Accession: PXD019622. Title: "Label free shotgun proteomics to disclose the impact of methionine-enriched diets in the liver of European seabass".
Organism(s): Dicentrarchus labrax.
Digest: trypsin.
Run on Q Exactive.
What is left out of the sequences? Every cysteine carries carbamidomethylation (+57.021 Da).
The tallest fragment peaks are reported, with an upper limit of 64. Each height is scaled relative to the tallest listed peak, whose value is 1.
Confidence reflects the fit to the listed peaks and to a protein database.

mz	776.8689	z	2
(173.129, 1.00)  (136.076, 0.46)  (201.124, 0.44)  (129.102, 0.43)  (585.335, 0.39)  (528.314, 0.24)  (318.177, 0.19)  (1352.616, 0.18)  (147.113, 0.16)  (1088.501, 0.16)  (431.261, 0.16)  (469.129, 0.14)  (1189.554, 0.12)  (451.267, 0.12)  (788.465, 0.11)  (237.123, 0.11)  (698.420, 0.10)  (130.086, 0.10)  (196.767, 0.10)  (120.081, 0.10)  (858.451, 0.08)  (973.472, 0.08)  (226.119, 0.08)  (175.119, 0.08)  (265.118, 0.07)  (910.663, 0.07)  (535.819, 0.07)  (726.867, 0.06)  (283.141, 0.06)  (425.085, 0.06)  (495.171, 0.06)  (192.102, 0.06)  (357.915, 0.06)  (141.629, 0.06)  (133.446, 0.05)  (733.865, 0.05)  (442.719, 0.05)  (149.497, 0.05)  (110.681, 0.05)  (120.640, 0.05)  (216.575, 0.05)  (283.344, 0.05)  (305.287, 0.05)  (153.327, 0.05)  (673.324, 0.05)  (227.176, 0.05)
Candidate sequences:
* TVYTDDCLGPGNLK - 99%
Molecular formula: C66H105N17O24S
Theoretical neutral mass: 1551.7239 Da
Explained intensity: 68%
Bond coverage: 10 of 13
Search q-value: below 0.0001
Source protein: Glucuronokinase with putative uridyl pyrophosphorylase (A0A8C4DY47)
Position in protein: 530-543
Order not fixed by the main ion series: T1-V2, G11-L13
Identified fragments: [(147.113, "y1"), (431.261, "y4"), (528.314, "y5"), (585.335, "y6"), (698.420, "y7"), (858.451, "y8"), (973.472, "y9"), (1088.501, "y10"), (1189.554, "y11"), (1352.616, "y12"), (201.124, "b2"), (129.102, "y1-H2O"), (130.086, "y1-NH3"), (173.129, "a2"), (237.123, "YT-CO internal"), (265.118, "YT internal"), (495.171, "YTDD internal"), (136.076, "imm. Y")]